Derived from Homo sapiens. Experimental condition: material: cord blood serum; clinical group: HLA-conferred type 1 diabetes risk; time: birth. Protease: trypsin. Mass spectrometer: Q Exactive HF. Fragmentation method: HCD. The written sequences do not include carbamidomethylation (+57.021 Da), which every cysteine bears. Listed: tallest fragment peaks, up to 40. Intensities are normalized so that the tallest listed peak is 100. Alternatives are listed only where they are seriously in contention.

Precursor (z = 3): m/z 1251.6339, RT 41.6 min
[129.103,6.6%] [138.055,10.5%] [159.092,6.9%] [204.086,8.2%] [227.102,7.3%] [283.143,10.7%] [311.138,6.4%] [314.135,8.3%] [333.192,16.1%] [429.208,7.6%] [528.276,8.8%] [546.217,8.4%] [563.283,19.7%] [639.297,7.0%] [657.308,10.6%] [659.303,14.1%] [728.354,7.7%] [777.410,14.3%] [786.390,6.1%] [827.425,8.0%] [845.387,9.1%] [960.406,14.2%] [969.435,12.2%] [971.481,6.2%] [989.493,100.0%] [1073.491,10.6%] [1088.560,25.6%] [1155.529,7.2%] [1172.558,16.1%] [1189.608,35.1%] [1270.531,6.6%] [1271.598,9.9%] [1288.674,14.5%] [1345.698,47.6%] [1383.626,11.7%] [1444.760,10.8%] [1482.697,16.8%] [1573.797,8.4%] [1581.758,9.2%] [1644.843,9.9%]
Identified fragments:
ion	m/z
y2	333.19
y4	563.28
y6	777.41
y8	989.49
y9	1088.56
y10	1189.61
y11	1288.67
y12	1345.70
y13	1444.76
y14	1573.80
y15	1644.84
b2	311.14
b7	969.44
b9	1270.53
b10	1383.63
b11	1482.70
b12	1581.76
y1-H2O	129.10
y8-H2O	971.48
a2	283.14
internal PE	227.10
internal PDT	314.14
internal PETW[Dioxidation]	546.22
internal PDTITE	657.31
internal PETW[Dioxidation]I	659.30
internal PETW[Dioxidation]IW	845.39
immonium W	159.09
Top hit: YFPETW[Dioxidation]IWDLVVVNSAGVAEVGVTVPDTITEWK - 80%